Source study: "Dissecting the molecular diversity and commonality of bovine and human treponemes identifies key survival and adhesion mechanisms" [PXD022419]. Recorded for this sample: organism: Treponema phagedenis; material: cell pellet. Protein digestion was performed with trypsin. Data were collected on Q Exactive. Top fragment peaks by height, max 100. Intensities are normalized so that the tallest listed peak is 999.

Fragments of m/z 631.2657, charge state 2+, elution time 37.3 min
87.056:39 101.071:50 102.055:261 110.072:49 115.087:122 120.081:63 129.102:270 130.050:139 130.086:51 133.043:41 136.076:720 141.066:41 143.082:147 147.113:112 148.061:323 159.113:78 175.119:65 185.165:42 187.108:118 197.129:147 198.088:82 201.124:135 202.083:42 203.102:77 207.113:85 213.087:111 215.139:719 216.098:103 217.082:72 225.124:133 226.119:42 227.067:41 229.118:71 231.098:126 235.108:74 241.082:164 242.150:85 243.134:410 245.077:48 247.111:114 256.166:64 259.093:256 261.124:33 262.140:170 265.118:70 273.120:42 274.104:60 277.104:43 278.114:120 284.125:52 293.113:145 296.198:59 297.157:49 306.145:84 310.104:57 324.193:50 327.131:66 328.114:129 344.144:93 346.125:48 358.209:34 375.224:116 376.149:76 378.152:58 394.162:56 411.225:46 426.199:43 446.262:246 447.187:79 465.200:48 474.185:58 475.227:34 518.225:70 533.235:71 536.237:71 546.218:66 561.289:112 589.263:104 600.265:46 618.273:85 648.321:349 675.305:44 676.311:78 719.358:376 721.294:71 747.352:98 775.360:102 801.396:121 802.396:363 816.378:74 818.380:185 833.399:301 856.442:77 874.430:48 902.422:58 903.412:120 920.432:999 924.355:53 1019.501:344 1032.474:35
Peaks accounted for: 148.061 y1 | 277.104 y2 | 378.152 y3 | 143.082 b2 | 306.145 b3 | 536.237 b5 | 130.050 y1-H2O | 259.093 y2-H2O | 474.185 y4-H2O | 518.225 b5-H2O | 589.263 b6-H2O | 115.087 a2 | 87.056 imm N | 102.055 imm E | 136.076 imm Y
Peptide matches: {"AAYETAYNTEE": 0.99}
PTMs: none
Calculated monoisotopic mass: 1260.5146 Da
Intensity explained: 20%
Cleavages seen: 6 of 10
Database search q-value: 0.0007
Neutral mass: 1260.517 Da
Order not fixed by the main ion series: E4-T5, A6-N8
Further peaks fit a co-eluting peptide: ELVSNASDALDK, charge 2, m/z 631.32; its peaks: 147.113 y1 | 243.134 b2 | 262.140 y2 | 375.224 y3 | 446.262 y4 | 561.289 y5 | 648.321 y6 | 719.358 y7 | 816.378 b8 | 833.399 y8 | 920.432 y9 | 1019.501 y10